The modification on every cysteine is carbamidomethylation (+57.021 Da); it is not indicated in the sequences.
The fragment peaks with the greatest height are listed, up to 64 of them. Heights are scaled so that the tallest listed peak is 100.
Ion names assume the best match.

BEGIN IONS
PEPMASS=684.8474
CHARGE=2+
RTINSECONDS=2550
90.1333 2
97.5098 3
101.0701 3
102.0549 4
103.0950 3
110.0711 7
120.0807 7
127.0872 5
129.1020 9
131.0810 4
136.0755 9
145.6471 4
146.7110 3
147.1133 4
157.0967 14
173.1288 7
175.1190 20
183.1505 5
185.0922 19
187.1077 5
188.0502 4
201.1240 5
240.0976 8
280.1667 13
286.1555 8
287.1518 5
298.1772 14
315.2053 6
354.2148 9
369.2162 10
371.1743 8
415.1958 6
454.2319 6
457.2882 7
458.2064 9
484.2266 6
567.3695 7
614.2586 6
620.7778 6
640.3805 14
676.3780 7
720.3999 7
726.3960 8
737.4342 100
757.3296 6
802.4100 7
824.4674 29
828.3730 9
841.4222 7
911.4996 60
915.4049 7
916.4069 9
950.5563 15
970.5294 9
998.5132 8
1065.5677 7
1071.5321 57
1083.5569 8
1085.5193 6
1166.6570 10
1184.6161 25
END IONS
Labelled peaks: 175.1190: y1; 640.3805: y6; 737.4342: y7; 369.2162: y7++; 824.4674: y8; 911.4996: y9; 1071.5321: y10; 1184.6161: y11; 185.0922: b2; 298.1772: b3; 458.2064: b4; 720.3999: y7-NH3; 280.1667: b3-H2O; 614.2586: b6-H2O; 157.0967: a2; 173.1288: int. SL-CO; 201.1240: int. SL; 371.1743: int. PLC
Candidate sequences:
1) SPLCSSPPPSLAR (prob. 90%)
Modifications: only the fixed ones | Monoisotopic mass: 1367.6867 Da | Precursor error: -4.7 ppm | Protein: Uncharacterized protein (TGME49_234230, S8EWV4) | Position in protein: 3021-3033 | Protein's organism: Toxoplasma gondii | Neutral mass: 1367.680 Da | Residues the ladder does not order: S1-P2, P8-A12

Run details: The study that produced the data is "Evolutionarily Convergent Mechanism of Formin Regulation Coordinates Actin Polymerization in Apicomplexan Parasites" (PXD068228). The sample derives from Toxoplasma gondii ME49. Sample details: strain: ME49; extract: in-gel tryptic digest. Digestion protease: trypsin. Which instrument? Orbitrap Eclipse.